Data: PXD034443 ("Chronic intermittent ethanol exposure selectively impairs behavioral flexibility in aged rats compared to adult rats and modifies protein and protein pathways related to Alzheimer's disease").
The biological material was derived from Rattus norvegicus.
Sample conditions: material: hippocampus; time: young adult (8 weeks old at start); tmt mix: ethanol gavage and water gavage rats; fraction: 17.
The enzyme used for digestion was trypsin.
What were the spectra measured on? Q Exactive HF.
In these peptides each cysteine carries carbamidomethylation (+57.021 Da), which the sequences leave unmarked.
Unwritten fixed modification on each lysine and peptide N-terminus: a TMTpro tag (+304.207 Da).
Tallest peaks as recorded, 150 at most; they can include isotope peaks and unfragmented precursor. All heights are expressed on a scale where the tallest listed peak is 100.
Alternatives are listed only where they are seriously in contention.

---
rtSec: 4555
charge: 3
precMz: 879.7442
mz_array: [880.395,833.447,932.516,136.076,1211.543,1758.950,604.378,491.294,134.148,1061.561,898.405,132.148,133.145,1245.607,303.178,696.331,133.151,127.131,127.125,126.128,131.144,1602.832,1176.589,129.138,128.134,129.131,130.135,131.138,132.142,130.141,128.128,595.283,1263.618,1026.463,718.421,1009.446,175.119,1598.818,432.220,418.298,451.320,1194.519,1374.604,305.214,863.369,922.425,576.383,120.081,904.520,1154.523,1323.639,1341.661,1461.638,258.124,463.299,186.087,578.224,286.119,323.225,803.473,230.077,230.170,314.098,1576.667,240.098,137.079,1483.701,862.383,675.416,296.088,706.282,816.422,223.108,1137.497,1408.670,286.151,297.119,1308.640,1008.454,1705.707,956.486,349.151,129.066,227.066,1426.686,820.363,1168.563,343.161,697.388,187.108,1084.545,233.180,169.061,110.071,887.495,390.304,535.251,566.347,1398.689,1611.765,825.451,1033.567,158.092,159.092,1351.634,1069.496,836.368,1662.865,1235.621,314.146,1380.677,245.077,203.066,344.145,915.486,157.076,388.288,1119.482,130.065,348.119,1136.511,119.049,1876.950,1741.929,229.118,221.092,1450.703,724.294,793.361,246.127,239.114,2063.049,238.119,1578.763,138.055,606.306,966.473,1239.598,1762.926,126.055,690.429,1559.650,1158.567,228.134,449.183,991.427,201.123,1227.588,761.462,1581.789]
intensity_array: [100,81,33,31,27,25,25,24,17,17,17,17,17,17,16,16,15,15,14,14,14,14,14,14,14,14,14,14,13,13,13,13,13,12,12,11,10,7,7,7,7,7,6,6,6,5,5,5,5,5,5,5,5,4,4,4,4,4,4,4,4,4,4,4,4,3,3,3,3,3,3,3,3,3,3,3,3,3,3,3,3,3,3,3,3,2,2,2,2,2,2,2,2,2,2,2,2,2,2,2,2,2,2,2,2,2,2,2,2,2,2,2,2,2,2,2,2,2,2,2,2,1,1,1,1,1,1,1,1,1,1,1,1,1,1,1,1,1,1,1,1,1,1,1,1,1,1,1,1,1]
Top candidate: WINDVEDSYGQQW(ox)TYEQR
Est. probability: 90%
Chemical formula: C111[13C]7H166N28[15N]2O39
Calculated mass: 2636.2104 Da
Mass error: +0.1 ppm
Explained intensity: 70%
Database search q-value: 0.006
Protein: Sodium/potassium-transporting ATPase subunit alpha-1 (Atp1a1, P06685)
Residues: 894-911
Neutral mass: 2636.211 Da
Fragment ions: b4 833.447, b5 932.516, immonium Y 136.076, y9 1211.543, b2 604.378, b1 491.294, reporter ion 134.148, b6 1061.561, y6 898.405, reporter ion 132.148, reporter ion 133.145, b8-H2O 1245.607, y2 303.178, y5 696.331, reporter ion 133.151, reporter ion 127.131, reporter ion 127.125, reporter ion 126.128, reporter ion 131.144, b7 1176.589, reporter ion 129.138, reporter ion 128.134, reporter ion 129.131, reporter ion 130.135, reporter ion 131.138, reporter ion 132.142, reporter ion 130.141, reporter ion 128.128, y4 595.283, b8 1263.618, y7 1026.463, b3 718.421, y7-NH3 1009.446, y1 175.119, y3 432.220, y9-NH3 1194.519, y10 1374.604, whole tag 305.214, a2 576.383, a5 904.520, y8 1154.523, y11 1461.638, a1 463.299, internal-GQ 186.087, internal-ND 230.077, y12 1576.667, immonium Y isotope 137.079, b10 1483.701, b4-NH3 816.422, y8-NH3 1137.497, b9-H2O 1408.670, y2-NH3 286.151, y7-H2O 1008.454, y13 1705.707, internal-YGQ 349.151, internal-ED-H2O 227.066, b9 1426.686, internal-IND 343.161, a9 1398.689, b11 1611.765, a6 1033.567, y1-NH3 158.092, immonium W 159.092, a8 1235.621, internal-GQQ 314.146, internal-ED 245.077, internal-DS 203.066, internal-DVE 344.145, b5-NH3 915.486, y8-H2O 1136.511, internal-VE 229.118, internal-YG 221.092, a3 690.429, y12-NH3 1559.650, b7-H2O 1158.567, internal-IN 228.134, internal-VE-CO 201.123